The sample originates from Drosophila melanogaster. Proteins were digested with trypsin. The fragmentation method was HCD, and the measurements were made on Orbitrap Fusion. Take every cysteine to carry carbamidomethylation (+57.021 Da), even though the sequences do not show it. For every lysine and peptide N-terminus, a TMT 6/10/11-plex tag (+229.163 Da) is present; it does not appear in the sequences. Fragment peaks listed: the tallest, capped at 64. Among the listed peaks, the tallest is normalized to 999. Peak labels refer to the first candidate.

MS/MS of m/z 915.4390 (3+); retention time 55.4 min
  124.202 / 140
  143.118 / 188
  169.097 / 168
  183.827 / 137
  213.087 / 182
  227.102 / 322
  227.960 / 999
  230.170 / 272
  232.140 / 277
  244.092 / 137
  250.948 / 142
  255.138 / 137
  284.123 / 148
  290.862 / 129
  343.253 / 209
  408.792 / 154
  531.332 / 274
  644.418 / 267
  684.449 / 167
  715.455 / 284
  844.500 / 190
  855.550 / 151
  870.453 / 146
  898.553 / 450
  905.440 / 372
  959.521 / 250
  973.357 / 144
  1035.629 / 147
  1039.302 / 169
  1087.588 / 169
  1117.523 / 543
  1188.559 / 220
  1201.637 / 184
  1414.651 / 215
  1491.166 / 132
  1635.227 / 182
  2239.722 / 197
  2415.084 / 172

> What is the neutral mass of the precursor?
Multiplying (m/z − 1.00728) by 3 gives a neutral mass of 2743.295 Da.

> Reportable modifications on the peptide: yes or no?
No, none to report.

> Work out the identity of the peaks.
{"y9": 905.440, "y11 +PD": 1117.523, "y12 +A": 1188.559, "y14 +PE": 1414.651, "b1 +L": 343.253, "b3 +TS": 531.332, "b4 +L": 644.418, "b5 +A": 715.455, "b6 +E": 844.500, "b7 +D": 959.521, "b8 +Q": 1087.588, "b9 +N": 1201.637, "int(APD)": 284.123, "cleaved tag": 230.170}

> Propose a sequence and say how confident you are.
LTSLAEDQNEPEAPDATANNTSAR
Estimated probability: 90%

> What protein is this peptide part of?
RE52507p (Incenp, Q8IGP7), residues 98 to 121.

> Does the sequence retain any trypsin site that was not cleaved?
There are none.

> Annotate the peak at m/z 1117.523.
The m/z 1117.523 peak is y11, meaning the last 11 residues (PDATANNTSAR), charge 1+.